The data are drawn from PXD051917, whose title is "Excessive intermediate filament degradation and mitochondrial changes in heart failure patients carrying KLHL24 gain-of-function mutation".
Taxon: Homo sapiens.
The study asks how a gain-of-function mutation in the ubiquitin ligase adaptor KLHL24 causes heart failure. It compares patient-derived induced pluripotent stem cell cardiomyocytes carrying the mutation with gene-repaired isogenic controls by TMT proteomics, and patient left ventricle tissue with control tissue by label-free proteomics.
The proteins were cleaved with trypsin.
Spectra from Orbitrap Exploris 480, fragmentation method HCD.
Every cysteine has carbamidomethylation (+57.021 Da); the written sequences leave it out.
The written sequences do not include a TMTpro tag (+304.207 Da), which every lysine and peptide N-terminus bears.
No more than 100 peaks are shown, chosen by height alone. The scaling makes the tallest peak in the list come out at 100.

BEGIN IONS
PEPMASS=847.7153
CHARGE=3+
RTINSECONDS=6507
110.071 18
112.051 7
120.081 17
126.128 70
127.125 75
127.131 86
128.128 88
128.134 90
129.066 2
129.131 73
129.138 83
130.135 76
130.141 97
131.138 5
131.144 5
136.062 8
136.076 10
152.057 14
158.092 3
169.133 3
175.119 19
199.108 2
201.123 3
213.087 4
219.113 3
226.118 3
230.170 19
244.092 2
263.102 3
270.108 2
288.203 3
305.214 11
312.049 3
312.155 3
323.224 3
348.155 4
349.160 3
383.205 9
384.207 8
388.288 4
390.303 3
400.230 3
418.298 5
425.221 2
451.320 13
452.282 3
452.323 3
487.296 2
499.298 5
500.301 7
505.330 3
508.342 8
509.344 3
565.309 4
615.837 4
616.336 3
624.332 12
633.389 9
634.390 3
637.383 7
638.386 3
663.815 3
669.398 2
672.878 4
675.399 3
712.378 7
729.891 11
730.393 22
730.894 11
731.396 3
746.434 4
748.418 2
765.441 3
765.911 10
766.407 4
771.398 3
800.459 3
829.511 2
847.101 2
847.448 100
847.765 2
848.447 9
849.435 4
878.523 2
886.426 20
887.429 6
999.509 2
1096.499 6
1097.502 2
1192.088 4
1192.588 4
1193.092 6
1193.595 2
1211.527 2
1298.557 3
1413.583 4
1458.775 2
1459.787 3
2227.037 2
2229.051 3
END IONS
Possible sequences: {"FGDFDIEDSDSCHFNYLR": "99%"}
Molecular formula: C106[13C]7H158N26[15N]2O37S
Mass error: +0.1 ppm
Bond coverage: 14 of 17
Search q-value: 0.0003
Protein: Discoidin, CUB and LCCL domain-containing protein 2 (DCBLD2, Q96PD2)
Species: Homo sapiens
Neutral mass: 2540.124 Da
Stretches of unproven order: G2-D3, S11-C12, N15-Y16
Peaks accounted for: 175.119: y1 | 288.203: y2 | 565.309: y4 | 712.378: y5 | 849.435: y6 | 425.221: y6++ | 1096.499: y8 | 1211.527: y9 | 1298.557: y10 | 1413.583: y11 | 452.282: b1 | 624.332: b3 | 771.398: b4 | 886.426: b5 | 999.509: b6 | 158.092: y1-NH3 | 110.071: Imm-H | 120.081: Imm-F | 136.076: Imm-Y | 305.214: intact tag | 126.128: tag reporter | 127.125: tag reporter | 127.131: tag reporter | 128.128: tag reporter | 128.134: tag reporter | 129.131: tag reporter | 129.138: tag reporter | 130.135: tag reporter | 130.141: tag reporter | 131.138: tag reporter | 131.144: tag reporter | 887.429: b5 isotope | 1097.502: y8 isotope